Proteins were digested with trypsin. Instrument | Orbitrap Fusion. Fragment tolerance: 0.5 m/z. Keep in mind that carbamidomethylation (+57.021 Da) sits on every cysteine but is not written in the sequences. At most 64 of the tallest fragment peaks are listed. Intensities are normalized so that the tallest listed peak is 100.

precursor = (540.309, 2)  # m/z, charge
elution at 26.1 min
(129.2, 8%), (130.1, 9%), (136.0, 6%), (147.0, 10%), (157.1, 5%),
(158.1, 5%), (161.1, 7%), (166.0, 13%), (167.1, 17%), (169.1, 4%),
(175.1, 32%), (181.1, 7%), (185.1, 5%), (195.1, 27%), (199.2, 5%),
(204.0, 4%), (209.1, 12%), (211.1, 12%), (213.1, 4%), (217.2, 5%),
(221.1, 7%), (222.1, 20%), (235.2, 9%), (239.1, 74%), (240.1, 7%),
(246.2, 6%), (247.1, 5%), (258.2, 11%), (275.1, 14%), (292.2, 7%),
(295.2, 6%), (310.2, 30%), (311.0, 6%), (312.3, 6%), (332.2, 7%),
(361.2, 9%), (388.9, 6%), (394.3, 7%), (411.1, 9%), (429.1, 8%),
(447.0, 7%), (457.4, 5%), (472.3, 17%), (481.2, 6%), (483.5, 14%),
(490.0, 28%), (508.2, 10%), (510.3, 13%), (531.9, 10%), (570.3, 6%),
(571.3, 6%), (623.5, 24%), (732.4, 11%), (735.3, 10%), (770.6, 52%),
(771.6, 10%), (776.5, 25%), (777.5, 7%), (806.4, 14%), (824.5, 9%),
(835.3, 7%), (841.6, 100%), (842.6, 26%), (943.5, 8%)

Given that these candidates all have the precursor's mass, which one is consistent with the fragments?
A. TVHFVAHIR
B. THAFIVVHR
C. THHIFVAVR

Answer: B
Matches (b and y ions) = 3 for A, 12 for B and 6 for C.

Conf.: near certain, 99%
Fragment matches:
| m/z | ion |
|---|---|
| 841.6 | y7 |
| 239.1 | b2 |
| 770.6 | y6 |
| 175.1 | y1 |
| 310.2 | b3 |
| 490.0 | y8^2 |
| 842.6 | y7 M+1 |
| 623.5 | y5 |
| 510.3 | y4 |
| 211.1 | a2 |
| 771.6 | y6 M+1 |
| 411.1 | y3 |
| 824.5 | y7-17 |
| 394.3 | y3-17 |
| 221.1 | b2-18 |
| 292.2 | b3-18 |
| 295.2 | y2-17 |
| 570.3 | b5 |
| 457.4 | b4 |
| 158.1 | y1-17 |
| 157.1 | y1-18 |